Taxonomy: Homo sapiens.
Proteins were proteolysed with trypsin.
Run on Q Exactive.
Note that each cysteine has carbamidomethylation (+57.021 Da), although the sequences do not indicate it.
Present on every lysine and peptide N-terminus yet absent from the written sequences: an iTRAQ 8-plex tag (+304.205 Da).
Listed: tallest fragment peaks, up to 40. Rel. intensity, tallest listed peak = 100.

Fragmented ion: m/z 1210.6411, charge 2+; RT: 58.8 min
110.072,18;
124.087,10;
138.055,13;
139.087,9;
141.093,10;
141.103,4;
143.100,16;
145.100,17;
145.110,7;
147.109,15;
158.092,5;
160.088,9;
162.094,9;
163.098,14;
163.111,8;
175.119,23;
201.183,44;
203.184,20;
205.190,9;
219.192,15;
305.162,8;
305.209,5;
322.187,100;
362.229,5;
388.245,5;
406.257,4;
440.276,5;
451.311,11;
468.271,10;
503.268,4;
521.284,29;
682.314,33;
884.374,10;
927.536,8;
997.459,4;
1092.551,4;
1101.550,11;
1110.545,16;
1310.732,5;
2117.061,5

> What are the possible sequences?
{"TDLEKDIISDTSGDFR": "99%"}

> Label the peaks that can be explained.
175.12 is y1; 322.19 is y2; 682.31 is y6; 884.37 is y8; 997.46 is y9; 1110.55 is y10; 406.26 is b1; 521.28 is b2; 1310.73 is b6; 158.09 is y1-NH3; 305.16 is y2-NH3; 503.27 is b2-H2O